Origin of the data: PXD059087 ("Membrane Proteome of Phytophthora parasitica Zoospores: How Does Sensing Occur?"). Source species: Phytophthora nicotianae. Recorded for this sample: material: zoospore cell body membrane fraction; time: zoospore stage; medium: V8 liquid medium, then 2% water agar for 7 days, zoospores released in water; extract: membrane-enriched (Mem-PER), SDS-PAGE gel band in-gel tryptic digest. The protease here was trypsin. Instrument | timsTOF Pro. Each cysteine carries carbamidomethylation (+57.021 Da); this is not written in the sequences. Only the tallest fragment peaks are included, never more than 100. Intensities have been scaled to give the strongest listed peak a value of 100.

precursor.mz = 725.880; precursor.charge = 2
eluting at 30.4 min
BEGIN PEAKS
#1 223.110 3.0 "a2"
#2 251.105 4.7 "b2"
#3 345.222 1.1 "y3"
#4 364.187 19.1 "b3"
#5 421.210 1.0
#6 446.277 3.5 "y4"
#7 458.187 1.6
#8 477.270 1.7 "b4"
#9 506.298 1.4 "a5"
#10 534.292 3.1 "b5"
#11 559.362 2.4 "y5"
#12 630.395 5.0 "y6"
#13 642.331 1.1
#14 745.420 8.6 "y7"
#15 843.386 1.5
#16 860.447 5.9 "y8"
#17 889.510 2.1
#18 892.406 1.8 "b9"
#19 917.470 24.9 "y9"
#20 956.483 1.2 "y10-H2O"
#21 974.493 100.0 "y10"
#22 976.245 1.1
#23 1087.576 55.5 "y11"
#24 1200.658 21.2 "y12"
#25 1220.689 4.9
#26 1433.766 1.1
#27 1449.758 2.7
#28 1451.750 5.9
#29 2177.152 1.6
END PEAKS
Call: SYIIGGDDAITGIR, probability 0.99
Modifications: none
Chemical formula: C63H103N17O22
Theoretical neutral mass: 1449.7464 Da
Bond coverage: 10 of 13
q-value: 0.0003
Precursor neutral mass: 1449.745 Da